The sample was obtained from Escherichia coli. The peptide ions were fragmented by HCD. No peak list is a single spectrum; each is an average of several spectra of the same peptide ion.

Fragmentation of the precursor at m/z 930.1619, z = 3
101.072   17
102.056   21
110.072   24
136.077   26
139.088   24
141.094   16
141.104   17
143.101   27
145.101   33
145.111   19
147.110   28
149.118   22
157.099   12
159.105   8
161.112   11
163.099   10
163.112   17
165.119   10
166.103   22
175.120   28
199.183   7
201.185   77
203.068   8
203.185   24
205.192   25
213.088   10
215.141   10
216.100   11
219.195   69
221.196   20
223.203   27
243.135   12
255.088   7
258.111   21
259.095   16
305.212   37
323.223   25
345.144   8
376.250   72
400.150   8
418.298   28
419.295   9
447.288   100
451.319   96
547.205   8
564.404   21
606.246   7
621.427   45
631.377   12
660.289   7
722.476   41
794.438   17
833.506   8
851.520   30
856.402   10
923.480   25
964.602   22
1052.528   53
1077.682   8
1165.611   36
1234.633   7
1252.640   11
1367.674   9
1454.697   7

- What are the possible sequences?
  [iTRAQ8plex]-AAPSYEELSN[Deamidated]SQELLETGIK[iTRAQ8plex] (prob. 0.99)

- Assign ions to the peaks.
  y1 = 451.319, y2 = 564.404, y3 = 621.427, y4 = 722.476, y5 = 851.520, y6 = 964.602, y7 = 1077.682, b1 = 376.250, b2 = 447.288, b4 = 631.377, b5 = 794.438, b6 = 923.480, b7 = 1052.528, b8 = 1165.611, b9 = 1252.640, b10 = 1367.674, b11 = 1454.697, y5-H2O = 833.506, b9-H2O = 1234.633, a2 = 419.295, internal-SN[Deamidated] = 203.068, internal-EL-CO = 215.141, internal-SQ = 216.100, internal-EL = 243.135, internal-QE = 258.111, internal-EE = 259.095, internal-SQE = 345.144, internal-PSYEE = 606.246, immonium Q = 101.072, immonium E = 102.056, immonium Y = 136.077, intact tag = 305.212

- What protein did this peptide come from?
  ATP synthase subunit beta (atpD, P0ABB4), residues 113 to 132.